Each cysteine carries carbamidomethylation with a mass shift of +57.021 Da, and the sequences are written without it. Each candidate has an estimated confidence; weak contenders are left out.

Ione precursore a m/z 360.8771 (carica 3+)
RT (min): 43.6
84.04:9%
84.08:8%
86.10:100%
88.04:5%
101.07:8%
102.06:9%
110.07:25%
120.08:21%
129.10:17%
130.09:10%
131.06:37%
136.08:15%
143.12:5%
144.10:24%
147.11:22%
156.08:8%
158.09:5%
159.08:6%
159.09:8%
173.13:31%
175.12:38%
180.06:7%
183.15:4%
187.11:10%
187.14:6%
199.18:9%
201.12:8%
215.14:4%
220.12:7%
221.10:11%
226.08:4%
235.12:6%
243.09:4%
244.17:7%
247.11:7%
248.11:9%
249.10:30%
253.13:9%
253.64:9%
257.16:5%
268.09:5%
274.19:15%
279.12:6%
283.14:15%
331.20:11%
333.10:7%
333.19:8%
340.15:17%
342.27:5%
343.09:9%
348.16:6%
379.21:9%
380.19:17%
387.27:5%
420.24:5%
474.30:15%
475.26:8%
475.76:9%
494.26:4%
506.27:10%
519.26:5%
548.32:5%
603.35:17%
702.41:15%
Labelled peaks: 84.04 is Imm-E-H2O, 86.10 is Imm-L/I, 101.07 is Imm-Q, 102.06 is Imm-E, 110.07 is Imm-H, 158.09 is y1-NH3, 175.12 is y1, 257.16 is y2-NH3, 274.19 is y2, 379.21 is b3, 387.27 is y3, 420.24 is y7^2, 474.30 is y4, 603.35 is y5, 702.41 is y6
Match: LQHVESIVR - 0.99
Mods: none; Elemental formula: C47H81N15O14; Calculated mass: 1079.6087 Da; Mass error: +0.7 ppm; Backbone bonds with an ion: 7 of 8; Protein match: Exportin-7 (xpo-7, Q18476); Location: 421-429; Taxon: Caenorhabditis elegans; Precursor neutral mass: 1079.609 Da

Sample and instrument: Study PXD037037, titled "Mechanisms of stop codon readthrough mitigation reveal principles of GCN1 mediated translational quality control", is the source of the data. Species in the dataset: Caenorhabditis elegans and Homo sapiens. The protease used was trypsin. Mass spectrometer: Q Exactive HF. Fragmentation method: HCD.